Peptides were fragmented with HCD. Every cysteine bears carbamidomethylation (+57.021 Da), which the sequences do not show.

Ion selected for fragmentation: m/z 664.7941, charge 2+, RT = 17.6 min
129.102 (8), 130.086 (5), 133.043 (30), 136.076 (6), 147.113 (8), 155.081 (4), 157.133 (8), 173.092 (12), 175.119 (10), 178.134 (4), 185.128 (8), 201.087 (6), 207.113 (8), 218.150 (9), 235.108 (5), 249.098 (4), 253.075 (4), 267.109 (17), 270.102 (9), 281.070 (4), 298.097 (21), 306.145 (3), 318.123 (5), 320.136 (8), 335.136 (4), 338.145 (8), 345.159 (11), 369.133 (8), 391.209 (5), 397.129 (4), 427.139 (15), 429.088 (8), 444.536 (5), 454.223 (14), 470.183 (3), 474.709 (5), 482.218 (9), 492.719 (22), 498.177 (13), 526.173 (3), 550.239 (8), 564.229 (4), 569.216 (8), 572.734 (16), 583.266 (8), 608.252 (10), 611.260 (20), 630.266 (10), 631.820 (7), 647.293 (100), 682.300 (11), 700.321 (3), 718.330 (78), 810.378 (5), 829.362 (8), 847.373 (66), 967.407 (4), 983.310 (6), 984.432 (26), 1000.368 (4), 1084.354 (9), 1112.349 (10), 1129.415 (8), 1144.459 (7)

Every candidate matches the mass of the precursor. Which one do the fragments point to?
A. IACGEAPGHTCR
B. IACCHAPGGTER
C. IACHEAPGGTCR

IACHEAPGGTCR, choice C. Looking at matched b and y ions, we get 9 for A, 8 for B and 15 for C.

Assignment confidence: 99%
Marked peaks: 175.119: y1 +R; 550.239: y5; 647.293: y6 +P; 718.330: y7 +A; 847.373: y8 +E; 984.432: y9 +H; 492.719: y9²⁺; 1144.459: y10 +C; 572.734: y10²⁺; 608.252: y11²⁺ +A; 185.128: b2 +IA; 345.159: b3 +C; 482.218: b4 +H; 611.260: b5 +E; 682.300: b6 +A; 318.123: y2-NH3; 630.266: y6-NH3; 700.321: y7-H2O; 829.362: y8-H2O; 967.407: y9-NH3; 157.133: a2; 454.223: a4; 583.266: a5; 155.081: internal-PG; 173.092: internal-EA-CO; 201.087: internal-EA; 249.098: internal-HE-H2O; 267.109: internal-HE; 270.102: internal-CH-CO; 298.097: internal-CH; 320.136: internal-HEA-H2O; 338.145: internal-HEA; 369.133: internal-ACH; 427.139: internal-CHE; 498.177: internal-ACHE; 133.043: imm C(cam)